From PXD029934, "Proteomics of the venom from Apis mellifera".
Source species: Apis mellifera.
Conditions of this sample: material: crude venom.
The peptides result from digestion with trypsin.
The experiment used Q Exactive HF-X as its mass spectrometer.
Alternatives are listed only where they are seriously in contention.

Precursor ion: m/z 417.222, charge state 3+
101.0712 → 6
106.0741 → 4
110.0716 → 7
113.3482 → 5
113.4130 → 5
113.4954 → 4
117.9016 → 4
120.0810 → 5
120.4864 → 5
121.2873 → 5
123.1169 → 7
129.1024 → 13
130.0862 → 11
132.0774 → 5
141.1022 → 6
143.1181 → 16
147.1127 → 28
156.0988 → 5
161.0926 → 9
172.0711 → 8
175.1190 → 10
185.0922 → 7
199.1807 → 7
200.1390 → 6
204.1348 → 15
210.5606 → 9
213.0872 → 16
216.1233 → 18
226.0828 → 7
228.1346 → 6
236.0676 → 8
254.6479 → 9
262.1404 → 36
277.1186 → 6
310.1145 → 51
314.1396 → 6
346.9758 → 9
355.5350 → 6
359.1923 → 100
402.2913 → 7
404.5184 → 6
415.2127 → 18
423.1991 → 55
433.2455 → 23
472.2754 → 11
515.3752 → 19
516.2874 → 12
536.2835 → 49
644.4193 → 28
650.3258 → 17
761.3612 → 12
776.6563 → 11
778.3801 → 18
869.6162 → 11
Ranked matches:
1. [+57.0215]-DHLINQIPDK	45%
2. DH[+57.0215]LINQIPDK	20%
3. D[+57.0215]HLINQIPDK	10%
Assigned peaks (top candidate): 101.07 immonium Q; 110.07 immonium H; 129.10 y(1)-H2O; 130.09 y(1)-NH3; 147.11 y(1); 185.09 int(PD-CO); 200.14 int(IN-CO); 213.09 int(PD); 228.13 int(IN); 262.14 y(2); 310.11 b(2); 359.19 y(3); 423.20 b(3); 472.28 y(4); 536.28 b(4); 650.33 b(5); 761.36 b(6)-NH3; 778.38 b(6)